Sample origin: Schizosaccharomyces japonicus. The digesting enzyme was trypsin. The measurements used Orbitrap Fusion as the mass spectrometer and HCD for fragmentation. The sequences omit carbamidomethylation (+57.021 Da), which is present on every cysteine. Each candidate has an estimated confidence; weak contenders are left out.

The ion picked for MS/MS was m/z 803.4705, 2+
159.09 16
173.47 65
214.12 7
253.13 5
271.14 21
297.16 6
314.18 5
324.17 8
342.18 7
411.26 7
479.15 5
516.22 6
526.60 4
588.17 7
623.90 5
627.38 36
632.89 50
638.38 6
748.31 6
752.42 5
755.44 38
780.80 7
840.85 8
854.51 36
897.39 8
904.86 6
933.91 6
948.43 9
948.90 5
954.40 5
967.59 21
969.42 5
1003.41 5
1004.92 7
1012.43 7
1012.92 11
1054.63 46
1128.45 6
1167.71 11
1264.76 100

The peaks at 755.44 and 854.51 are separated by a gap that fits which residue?
Spacing 99.07 -> valine (V), residue mass 99.07.

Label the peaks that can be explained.
627.38 (y5) | 755.44 (y6 +Q) | 854.51 (y7 +V) | 967.59 (y8 +L) | 1054.63 (y9 +S) | 1167.71 (y10 +L) | 1264.76 (y11 +P) | 632.89 (y11++) | 214.12 (b2 +VN) | 271.14 (b3 +G) | 342.18 (b4 +A) | 253.13 (b3-H2O) | 324.17 (b4-H2O) | 314.18 (a4) | 411.26 (int PLSL) | 638.38 (int PLSLVQ)

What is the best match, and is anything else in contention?
VNGAPLSLVQPEILR [99%]

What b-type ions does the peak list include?
b2, b3 and b4.

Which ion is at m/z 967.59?
m/z 967.59 is y8: the last 8 residues (LVQPEILR), charge 1+.